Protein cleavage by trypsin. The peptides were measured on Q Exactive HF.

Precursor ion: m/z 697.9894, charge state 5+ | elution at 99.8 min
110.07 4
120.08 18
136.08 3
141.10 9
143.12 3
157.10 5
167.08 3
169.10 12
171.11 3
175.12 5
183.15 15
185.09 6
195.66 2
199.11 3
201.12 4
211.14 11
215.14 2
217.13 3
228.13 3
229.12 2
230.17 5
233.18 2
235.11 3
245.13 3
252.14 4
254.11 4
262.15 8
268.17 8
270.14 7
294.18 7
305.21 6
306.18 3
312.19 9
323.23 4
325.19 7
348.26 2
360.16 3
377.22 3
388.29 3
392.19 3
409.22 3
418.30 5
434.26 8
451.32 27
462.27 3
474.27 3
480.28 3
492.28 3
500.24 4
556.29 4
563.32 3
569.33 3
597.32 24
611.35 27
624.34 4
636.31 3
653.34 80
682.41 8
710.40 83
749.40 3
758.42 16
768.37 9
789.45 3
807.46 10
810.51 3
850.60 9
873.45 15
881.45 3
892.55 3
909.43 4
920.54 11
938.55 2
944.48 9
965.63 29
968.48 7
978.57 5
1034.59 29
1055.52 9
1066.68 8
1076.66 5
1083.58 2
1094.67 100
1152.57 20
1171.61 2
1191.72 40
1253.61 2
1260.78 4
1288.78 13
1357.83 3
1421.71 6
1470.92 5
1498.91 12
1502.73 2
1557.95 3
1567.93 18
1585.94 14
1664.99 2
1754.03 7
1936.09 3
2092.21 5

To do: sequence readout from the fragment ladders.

Since the precursor at m/z 697.9894 has charge 5+, its neutral mass is 3484.911 Da.

From the C-terminus, the y series, with water plus one proton (19.018) as its origin:
y1 175.12: +156.10 = R
y2 262.15: +87.03 = S
y3 409.22: +147.07 = F
y4 556.29: +147.07 = F
y5 653.34: +97.05 = P
y6 768.37: +115.03 = D
y7 881.45: +113.08 = L/I
y8 968.48: +87.03 = S
y9 1055.52: +87.04 = S
y10 1152.57: +97.05 = P
y11 1253.61: +101.04 = T
y13 1421.71: +168.10 = perhaps A + P (order unknown)
From the final y ion to the full peptide (MH+): 2064.21 = an open gap

Reading the b ions from the N-terminus, with a proton (1.007) as the start:
b1 418.30: +417.29 = L/I with the terminal +304.21
b2 850.60: +432.30 = K(+304.21)
b3 965.63: +115.03 = D
b4 1094.67: +129.04 = E
b5 1191.72: +97.05 = P
b6 1288.78: +97.06 = P
b8 1498.91: +210.13 = perhaps L/I + P (order unknown)
b9 1585.94: +87.03 = S
b11 1754.03: +168.09 = perhaps A + P (order unknown)

The complement of y 1421.71 lies 311.19 from b 1754.03: an open gap

From these steps alone: (tmtpro)-LK(tmtpro)DEPP(210.13 Da)S(168.09 Da)(311.19 Da)(168.10 Da)TPSSLDPFFSR. Read L as L or I.

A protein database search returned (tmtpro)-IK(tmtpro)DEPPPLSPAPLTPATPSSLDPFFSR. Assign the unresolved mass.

PL weighs 210.137, for the gap of 210.13.
PA weighs 168.090, for the gap of 168.09.
PLT weighs 311.185, for the gap of 311.19.
PA weighs 168.090, for the gap of 168.10.
Whole peptide: calculated 3484.910 Da, measured 3484.911.

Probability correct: 0.99
Explained peaks: 120.08 (immonium F), 141.10 (internal-PA-CO), 157.10 (internal-SP-CO), 167.08 (internal-SP-H2O), 169.10 (internal-PA), 171.11 (internal-TP-CO), 175.12 (y1), 183.15 (internal-PL-CO), 185.09 (internal-SP), 199.11 (internal-TP), 201.12 (internal-LS), 211.14 (internal-PL), 215.14 (internal-LT), 217.13 (internal-PF-CO), 229.12 (internal-LD), 235.11 (internal-FS), 245.13 (internal-PF), 252.14 (internal-TPA-H2O), 262.15 (y2), 270.14 (internal-TPA), 294.18 (internal-PLT-H2O), 305.21 (tag ion), 312.19 (internal-PLT), 360.16 (internal-DPF), 392.19 (y3-NH3), 409.22 (y3), 418.30 (b1), 480.28 (internal-PAPLT), 492.28 (internal-PPPLS), 500.24 (internal-PSSLD), 556.29 (y4), 563.32 (internal-PPLSPA), 636.31 (y5-NH3), 653.34 (y5), 768.37 (y6), 850.60 (b2), 881.45 (y7), 965.63 (b3), 968.48 (y8), 1055.52 (y9), 1066.68 (a4), 1076.66 (b4-H2O), 1094.67 (b4), 1152.57 (y10), 1191.72 (b5), 1253.61 (y11), 1260.78 (a6), 1288.78 (b6), 1421.71 (y13), 1470.92 (a8), 1498.91 (b8), 1557.95 (a9), 1567.93 (b9-H2O), 1585.94 (b9), 1664.99 (b10-H2O), 1754.03 (b11)